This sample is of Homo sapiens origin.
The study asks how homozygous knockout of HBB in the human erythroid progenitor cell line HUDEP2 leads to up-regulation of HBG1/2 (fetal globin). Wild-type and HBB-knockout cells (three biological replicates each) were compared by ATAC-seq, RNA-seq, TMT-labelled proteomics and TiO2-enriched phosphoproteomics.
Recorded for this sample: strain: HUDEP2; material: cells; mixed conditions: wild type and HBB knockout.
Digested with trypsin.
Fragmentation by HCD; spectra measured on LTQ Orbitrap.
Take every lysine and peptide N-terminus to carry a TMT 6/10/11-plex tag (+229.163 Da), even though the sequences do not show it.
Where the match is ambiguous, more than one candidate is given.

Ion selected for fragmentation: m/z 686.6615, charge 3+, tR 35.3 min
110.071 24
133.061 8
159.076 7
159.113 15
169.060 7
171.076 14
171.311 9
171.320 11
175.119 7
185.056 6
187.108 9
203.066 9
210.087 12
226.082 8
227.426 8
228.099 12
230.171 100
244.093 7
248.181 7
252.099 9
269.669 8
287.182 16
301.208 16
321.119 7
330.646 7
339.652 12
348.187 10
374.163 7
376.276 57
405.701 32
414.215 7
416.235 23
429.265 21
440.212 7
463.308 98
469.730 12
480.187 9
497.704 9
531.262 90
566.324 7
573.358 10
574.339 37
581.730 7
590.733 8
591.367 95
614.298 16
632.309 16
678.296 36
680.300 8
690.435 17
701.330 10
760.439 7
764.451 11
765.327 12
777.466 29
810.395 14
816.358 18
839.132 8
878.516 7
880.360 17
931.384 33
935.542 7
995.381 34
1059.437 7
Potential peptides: {"ADDM[Oxidation]SDDQGTSVQSK": "99%"}
Modifications: oxidation on M4 | Calculated mass: 2056.9625 Da | Precursor error: +0.1 ppm | Matched intensity: 70% | Protein: Chromatin assembly factor 1 subunit A (CHAF1A, Q13111) | Position in protein: 50-64 | Measured neutral mass: 2056.963 Da
Ions assigned: internal-GT at 159.076 | internal-SV-CO at 159.113 | internal-SD-H2O at 185.056 | internal-SV at 187.108 | internal-SD at 203.066 | whole tag at 230.171 | internal-DQ at 244.093 | y3-H2O++ at 287.182 | b1 at 301.208 | y1 at 376.276 | b2 at 416.235 | y2 at 463.308 | b3 at 531.262 | y3-H2O at 573.358 | y3-NH3 at 574.339 | y3 at 591.367 | b4-CH4SO at 614.298 | b4 at 678.296 | y4 at 690.435 | b5-CH4SO at 701.330 | y5-NH3 at 760.439 | b5 at 765.327 | y5 at 777.466 | b6-CH4SO at 816.358 | y6 at 878.516 | b6 at 880.360 | b7-CH4SO at 931.384 | y7 at 935.542 | b7 at 995.381 | b8-CH4SO at 1059.437